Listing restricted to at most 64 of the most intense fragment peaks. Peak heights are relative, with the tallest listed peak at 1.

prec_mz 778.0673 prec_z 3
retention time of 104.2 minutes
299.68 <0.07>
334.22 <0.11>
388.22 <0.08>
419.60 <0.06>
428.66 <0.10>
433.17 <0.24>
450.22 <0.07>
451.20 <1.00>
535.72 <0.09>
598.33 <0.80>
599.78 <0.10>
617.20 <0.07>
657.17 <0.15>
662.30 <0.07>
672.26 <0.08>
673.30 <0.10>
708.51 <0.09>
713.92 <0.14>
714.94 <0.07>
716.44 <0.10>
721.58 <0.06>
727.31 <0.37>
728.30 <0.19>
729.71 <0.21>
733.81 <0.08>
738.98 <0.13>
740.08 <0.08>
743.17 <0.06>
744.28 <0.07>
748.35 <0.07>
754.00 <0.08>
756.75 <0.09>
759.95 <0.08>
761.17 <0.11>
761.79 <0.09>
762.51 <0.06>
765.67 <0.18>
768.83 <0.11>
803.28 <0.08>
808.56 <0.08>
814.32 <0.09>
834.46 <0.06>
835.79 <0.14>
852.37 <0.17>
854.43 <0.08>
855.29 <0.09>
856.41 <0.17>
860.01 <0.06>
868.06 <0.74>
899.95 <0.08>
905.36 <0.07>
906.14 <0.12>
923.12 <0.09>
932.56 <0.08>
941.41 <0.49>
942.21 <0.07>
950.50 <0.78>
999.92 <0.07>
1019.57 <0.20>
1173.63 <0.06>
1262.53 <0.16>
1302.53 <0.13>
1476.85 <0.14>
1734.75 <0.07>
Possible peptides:
1. GYLVTQDELDQTLEEFK(tmtpro) (0.99)
Modified residues: a TMTpro tag on K17 | Monoisotopic mass: 2331.1807 Da | Share of listed intensity explained: 71% | Cleavages seen: 12 of 16 | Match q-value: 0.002 | Source protein: DNA-directed RNA polymerases I, II, and III subunit RPABC1 (Polr2e, Q80UW8) | Position in protein: 25-41 | Species: Mus musculus | Precursor neutral mass: 2331.180 Da | Order taken from the database: G1-L3, D7-E8, T12-L13
Ions assigned: {"y1": 451.20, "y2": 598.33, "y13 2+": 950.50, "b15 2+": 868.06, "b16 2+": 941.41, "y3": 727.31, "b4": 433.17, "b13-H2O 2+": 729.71, "b9": 1019.57, "y3 isotope": 728.30, "y4": 856.41, "b11": 1262.53, "y8 2+": 657.17, "y11 2+": 835.79, "y9 2+": 713.92, "b13": 1476.85, "b13 2+": 738.98, "b8": 906.14, "b3": 334.22, "y4 2+": 428.66, "y7 2+": 599.78, "b12-H2O 2+": 673.30, "y6 2+": 535.72, "y12 2+": 899.95, "b16-H2O 2+": 932.56, "b14 2+": 803.28, "b15": 1734.75, "y2 2+": 299.68, "y14 2+": 999.92, "b6": 662.30}

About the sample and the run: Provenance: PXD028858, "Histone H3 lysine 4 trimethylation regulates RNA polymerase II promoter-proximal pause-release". The sample analysed here came from Mus musculus. The study asks how acute loss of H3K4me3, induced by auxin-triggered degradation of the SET1/COMPASS subunit DPY30 in mouse embryonic stem cells, affects RNA polymerase II transcription. In this dataset the RNA polymerase II interactome is compared between DMSO-treated (0 h) and auxin-treated (8 h) DPY30-mAID cells, using RNA polymerase II and IgG immunoprecipitations quantified together by TMTpro multiplexing. Recorded for this sample: strain: E14 embryonic stem cells, DPY30-mAID; material: cells; extract: immunoprecipitate; mixed conditions: vehicle (DMSO) 0 h and auxin 8 h; anti-RNA polymerase II and IgG control pull-downs. Protease used: trypsin. Instrument: Orbitrap Fusion Lumos; fragmentation: CID. Low-resolution MS/MS; allow 0.5 m/z on fragment masses.